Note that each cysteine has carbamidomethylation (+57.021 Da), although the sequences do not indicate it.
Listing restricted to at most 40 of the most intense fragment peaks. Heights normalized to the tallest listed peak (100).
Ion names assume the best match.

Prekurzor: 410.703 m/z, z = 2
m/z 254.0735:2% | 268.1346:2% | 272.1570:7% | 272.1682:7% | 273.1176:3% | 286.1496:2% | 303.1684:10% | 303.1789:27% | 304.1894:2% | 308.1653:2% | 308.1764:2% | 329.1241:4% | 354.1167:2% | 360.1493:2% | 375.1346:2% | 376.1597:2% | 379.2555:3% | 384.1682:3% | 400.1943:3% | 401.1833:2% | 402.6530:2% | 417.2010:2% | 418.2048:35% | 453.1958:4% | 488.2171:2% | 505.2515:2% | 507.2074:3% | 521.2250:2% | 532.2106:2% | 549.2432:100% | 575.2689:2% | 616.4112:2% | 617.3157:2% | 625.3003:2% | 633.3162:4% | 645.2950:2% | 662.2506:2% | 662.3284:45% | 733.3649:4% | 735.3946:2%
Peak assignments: 272.1570 b3; 286.1496 y3-NH3; 303.1789 y3; 375.1346 internal MDGA; 400.1943 y4-H2O; 401.1833 y4-NH3; 418.2048 y4; 532.2106 y5-NH3; 549.2432 y5; 645.2950 y6-NH3; 662.3284 y6; 733.3649 y7
Assignment: SALMDGAR
P(correct): 0.99
Also possible: n/a
PTMs: none; Calculated mass: 819.3909 Da; Intensity explained: 74%; Backbone bonds with an ion: 5 of 7; Source protein: Zinc-dependent metalloprotease, MMP subfamily 2 (CCNA_03467, A0A0H3CF07); Protein positions: 317-324; Protein's organism: Caulobacter vibrioides; Observed mass: 819.391 Da; Order not shown by the fragments: G6-R8

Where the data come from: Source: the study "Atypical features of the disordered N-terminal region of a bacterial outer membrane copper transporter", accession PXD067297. Sample: Caulobacter vibrioides NA1000. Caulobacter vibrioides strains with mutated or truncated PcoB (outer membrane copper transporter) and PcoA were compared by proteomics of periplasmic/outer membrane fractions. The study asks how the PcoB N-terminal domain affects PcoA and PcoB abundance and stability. Conditions of this sample: strain: NA1000; medium: PYE. Proteolysis was carried out with trypsin. The instrument used was timsTOF Pro.